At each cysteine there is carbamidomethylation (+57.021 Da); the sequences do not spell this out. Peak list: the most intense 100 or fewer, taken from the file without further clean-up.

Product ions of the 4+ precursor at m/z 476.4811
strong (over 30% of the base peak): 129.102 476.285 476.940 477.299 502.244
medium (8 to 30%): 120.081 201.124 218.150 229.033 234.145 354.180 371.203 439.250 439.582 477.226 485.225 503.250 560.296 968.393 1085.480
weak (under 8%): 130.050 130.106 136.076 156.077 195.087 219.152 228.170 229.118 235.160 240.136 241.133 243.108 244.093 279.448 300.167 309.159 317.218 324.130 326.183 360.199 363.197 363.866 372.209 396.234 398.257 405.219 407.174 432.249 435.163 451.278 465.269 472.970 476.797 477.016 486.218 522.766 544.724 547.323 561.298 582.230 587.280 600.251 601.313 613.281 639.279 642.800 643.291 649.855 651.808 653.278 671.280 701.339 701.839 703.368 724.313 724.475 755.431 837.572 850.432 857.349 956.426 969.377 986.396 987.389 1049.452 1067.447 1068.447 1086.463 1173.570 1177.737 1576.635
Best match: KGNAMVEEGHFAAEDVKA, near certain, 99%
Modified residues: none | Theoretical neutral mass: 1901.8942 Da | Precursor error: +0.6 ppm | Matched intensity: 27% | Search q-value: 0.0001 | Source protein: Spectrin alpha chain, non-erythrocytic 1 (SPTAN1, Q13813) | Residues: 846-863
Ion assignments:
y2 218.150
y3 317.218
y4 432.249
y7 703.368
y8 850.432
y10 2+ 522.766
y11 1173.570
y11 2+ 587.280
y12 2+ 651.808
y13 2+ 701.339
b3 300.167
b4 371.203
b5 502.244
b6 601.313
y2-NH3 201.124
y12-H2O 2+ 642.800
y12-NH3 2+ 643.291
b4-NH3 354.180
b5-NH3 485.225
b5-NH3 2+ 243.108
int EGH 324.130
imm(F) 120.081
y2 isotope 219.152
b4 isotope 372.209
b5 isotope 503.250
y13 2+ isotope 701.839

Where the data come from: The sample comes from Homo sapiens. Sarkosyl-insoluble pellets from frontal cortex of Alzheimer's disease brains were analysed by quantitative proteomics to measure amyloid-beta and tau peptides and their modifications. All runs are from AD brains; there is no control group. The sample: material: frontal cortex; clinical group: Alzheimer's disease. Cleaved with Lys-N. For these measurements the instrument was Orbitrap Eclipse and fragmentation was done by HCD.